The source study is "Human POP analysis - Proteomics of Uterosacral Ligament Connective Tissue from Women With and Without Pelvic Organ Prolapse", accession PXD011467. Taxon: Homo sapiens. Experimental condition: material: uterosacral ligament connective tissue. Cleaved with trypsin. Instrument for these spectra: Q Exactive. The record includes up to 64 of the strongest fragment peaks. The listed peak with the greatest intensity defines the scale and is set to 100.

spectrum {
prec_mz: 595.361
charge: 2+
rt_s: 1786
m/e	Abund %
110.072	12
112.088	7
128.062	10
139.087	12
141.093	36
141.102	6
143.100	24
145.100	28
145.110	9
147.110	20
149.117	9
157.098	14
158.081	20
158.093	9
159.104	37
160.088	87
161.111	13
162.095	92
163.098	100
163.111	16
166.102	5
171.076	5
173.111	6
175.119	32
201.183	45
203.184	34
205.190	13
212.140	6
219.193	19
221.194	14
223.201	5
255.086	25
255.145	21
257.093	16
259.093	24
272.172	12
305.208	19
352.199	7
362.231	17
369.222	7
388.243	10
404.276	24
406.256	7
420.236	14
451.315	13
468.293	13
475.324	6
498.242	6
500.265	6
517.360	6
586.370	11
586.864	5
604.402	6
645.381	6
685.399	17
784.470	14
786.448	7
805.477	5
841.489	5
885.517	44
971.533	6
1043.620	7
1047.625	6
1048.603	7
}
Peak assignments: 112.09 is Imm-R-NH3; 158.09 is y1-NH3; 175.12 is y1; 255.15 is y2-NH3; 272.17 is y2; 406.26 is b1; 685.40 is y7; 784.47 is y8; 805.48 is b6
Likeliest peptide: [+304.2054]-TVGATALPR 0.90
Mods: an iTRAQ 8-plex tag on the N-terminus
Formula: C45[13C]7H92N15[15N]O15
Bonds covered: 5 of 8
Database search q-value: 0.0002
Taxon: Homo sapiens
Observed mass: 1188.707 Da
Order not shown by the fragments: G3-A6